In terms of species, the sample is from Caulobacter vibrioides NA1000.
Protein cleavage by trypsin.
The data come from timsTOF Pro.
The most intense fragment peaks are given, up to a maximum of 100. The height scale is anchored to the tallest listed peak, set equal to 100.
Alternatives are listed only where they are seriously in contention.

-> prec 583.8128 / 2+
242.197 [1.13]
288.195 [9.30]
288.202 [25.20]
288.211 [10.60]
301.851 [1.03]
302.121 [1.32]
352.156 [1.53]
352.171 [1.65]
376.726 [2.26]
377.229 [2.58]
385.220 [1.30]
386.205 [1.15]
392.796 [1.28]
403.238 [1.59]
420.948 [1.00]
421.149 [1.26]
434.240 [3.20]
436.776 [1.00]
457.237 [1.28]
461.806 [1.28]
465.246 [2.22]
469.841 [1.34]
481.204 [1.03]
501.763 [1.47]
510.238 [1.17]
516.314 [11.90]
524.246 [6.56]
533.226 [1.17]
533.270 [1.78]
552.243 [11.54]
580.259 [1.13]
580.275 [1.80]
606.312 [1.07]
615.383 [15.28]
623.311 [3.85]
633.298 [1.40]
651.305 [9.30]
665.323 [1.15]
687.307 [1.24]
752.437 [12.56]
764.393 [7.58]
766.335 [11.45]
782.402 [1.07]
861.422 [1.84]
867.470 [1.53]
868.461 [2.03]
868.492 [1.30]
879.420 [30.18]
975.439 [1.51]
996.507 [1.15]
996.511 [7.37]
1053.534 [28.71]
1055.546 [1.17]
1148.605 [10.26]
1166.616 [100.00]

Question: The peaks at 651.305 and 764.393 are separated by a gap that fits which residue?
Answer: The difference is 113.088, which corresponds to leucine or isoleucine (L/I), residue mass 113.084.

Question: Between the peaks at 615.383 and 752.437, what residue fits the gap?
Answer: The gap equals 137.054 and corresponds to histidine (H), which has a residue mass of 137.059.

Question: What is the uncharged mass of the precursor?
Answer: 1165.611 Da, obtained as 2 × (m/z − 1.00728).

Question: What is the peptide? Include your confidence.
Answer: LGEDHVLDIR
Match confidence: 99%

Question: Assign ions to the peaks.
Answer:
  288.20 y2
  376.73 y6++
  385.22 y3-H2O
  386.21 y3-NH3
  434.24 y7++
  465.25 int DHVL
  481.20 int EDHV
  516.31 y4
  524.25 a5
  552.24 b5
  615.38 y5
  623.31 a6
  633.30 b6-H2O
  651.31 b6
  752.44 y6
  764.39 b7
  861.42 b8-H2O
  867.47 y7
  879.42 b8
  996.51 y8
  1053.53 y9
  1166.62 prec

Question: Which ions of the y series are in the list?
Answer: y2, y4, y5, y6, y7, y8 and y9.

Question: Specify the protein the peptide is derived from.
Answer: 7-cyano-7-deazaguanine synthase (queC, B8H3X3), residues 69 to 78.

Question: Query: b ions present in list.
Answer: b5, b6, b7 and b8.